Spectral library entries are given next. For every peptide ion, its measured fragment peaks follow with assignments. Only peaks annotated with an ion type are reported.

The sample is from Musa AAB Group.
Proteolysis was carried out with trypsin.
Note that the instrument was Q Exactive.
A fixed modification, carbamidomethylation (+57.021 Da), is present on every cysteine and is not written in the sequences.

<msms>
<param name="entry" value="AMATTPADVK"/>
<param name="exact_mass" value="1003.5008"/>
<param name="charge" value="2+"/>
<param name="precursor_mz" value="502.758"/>
<x>175.089 203.084 802.428 529.296 246.181 731.392 630.344 284.123 274.121 104.053 147.115 784.417 383.191 129.102 173.092 392.711 361.208 145.097 72.081 306.670 385.170 74.060 70.066 265.152 375.167 432.240 612.334 286.121 493.752 304.131 169.096 511.287</x>
<rel_int>100 64 42 32 20 18 13 11 9 9 7 6 5 5 5 4 4 3 3 3 3 3 2 2 2 2 2 2 1 1 1 1</rel_int>
<assignment>"a2" "b2" "y8" "y5" "y2" "y7" "y6" "internal PAD" "b3" "immonium M" "y1" "y8-H2O" "internal PADV" "y1-H2O" "internal AT" "y8-H2O++" "y3" "internal AT-CO" "immonium V" "y6-H2O++" "internal TPAD" "immonium T" "immonium P" "y5++" "b4" "y4" "y6-H2O" "internal MAT-H2O" "precursor-H2O++" "internal MAT" "internal PA" "y5-H2O"</assignment>
</msms>
ID confidence: 99%

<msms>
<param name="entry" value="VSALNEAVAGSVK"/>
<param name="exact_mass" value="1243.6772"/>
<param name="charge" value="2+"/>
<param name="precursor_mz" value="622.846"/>
<x>240.134 874.461 86.097 631.376 258.144 169.097 461.271 187.110 760.419 987.546 560.339 390.234 1058.582 1145.612 185.128 147.112 272.159 130.084 857.433 371.229 597.286 468.247 333.212 246.180 143.117 102.055 171.112 386.204 357.177 299.170 614.316 494.281 428.211 414.196 856.455 668.324 742.401 485.268 216.097 437.732 970.518 1127.602 372.224 467.262</x>
<rel_int>100 80 53 49 47 45 44 39 36 28 28 21 20 18 16 16 9 7 7 7 6 6 6 6 5 5 5 5 5 5 5 4 4 4 4 4 4 3 3 3 2 2 2 2</rel_int>
<assignment>"b3-H2O" "y9" "immonium L/I" "y7" "b3" "b2-H2O" "y5" "b2" "y8" "y10" "y6" "y4" "y11" "y12" "internal AL" "y1" "y6-NH3++" "y1-NH3" "y9-NH3" "b4" "b6-NH3" "b5-NH3" "y3" "y2" "internal AV-CO" "immonium E" "internal AV" "internal SALN" "internal LNE" "internal ALN" "b6" "y10++" "internal ALNE" "internal NEAV" "y9-H2O" "b7-NH3" "y8-H2O" "b5" "internal AGS" "y9++" "y10-NH3" "y12-H2O" "y4-H2O" "b5-H2O"</assignment>
</msms>
ID confidence: 99%

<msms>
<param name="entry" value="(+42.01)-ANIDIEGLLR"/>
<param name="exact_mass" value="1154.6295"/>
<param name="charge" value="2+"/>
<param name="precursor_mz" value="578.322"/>
<x>86.097 228.097 815.456 114.055 87.056 587.345 313.188 700.423 341.182 288.202 456.210</x>
<rel_int>100 86 76 67 48 22 16 16 15 15 12</rel_int>
<assignment>"immonium L/I" "b2" "y7" "b1" "immonium N" "y5" "a3" "y6" "b3" "y2" "b4"</assignment>
</msms>
ID confidence: 99%

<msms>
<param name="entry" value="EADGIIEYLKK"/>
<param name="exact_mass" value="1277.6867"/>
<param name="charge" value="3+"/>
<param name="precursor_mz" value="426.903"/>
<x>129.100 136.076 183.076 793.478 680.395 102.055 275.207 147.113 397.244 551.352 130.086 286.138 355.123 298.104 406.195 388.293 257.198 244.090</x>
<rel_int>100 78 53 46 43 36 35 34 32 29 19 11 10 9 8 8 6 6</rel_int>
<assignment>"y1-H2O" "immonium Y" "b2-H2O" "y6" "y5" "a1" "y2" "y1" "y6++" "y4" "y1-NH3" "internal DGI" "b4-H2O" "b3-H2O" "internal IEY" "y3" "y2-H2O" "internal ADG"</assignment>
</msms>
ID confidence: 99%

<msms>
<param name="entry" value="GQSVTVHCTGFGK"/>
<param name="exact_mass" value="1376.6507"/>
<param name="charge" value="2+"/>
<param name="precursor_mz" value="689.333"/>
<x>186.087 806.357 1006.459 596.786 273.120 255.108 204.134 147.113 110.072 169.060 1192.559 669.295 509.269 101.071 187.108 905.430 354.179 288.156 120.081 130.086</x>
<rel_int>100 75 51 48 47 47 47 45 31 22 20 19 18 16 13 12 12 11 10 9</rel_int>
<assignment>"b2" "y7" "y9" "y11++" "b3" "b3-H2O" "y2" "y1" "immonium H" "b2-NH3" "y11" "y6" "y5" "immonium Q" "y2-NH3" "y8" "b4-H2O" "internal SVT" "immonium F" "y1-NH3"</assignment>
</msms>
ID confidence: 99%

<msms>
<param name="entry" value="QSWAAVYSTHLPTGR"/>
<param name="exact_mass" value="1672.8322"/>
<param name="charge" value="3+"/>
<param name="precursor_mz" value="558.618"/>
<x>159.093 430.238 136.075 175.118 543.326 868.465 1031.532 680.381 516.268 385.151 198.087 216.096 188.102</x>
<rel_int>100 59 51 30 30 20 12 12 11 10 7 6 5</rel_int>
<assignment>"immonium W" "y4" "immonium Y" "y1" "y5" "y8" "y9" "y6" "y9++" "b3-NH3" "b2-H2O" "b2" "a2"</assignment>
</msms>
ID confidence: 99%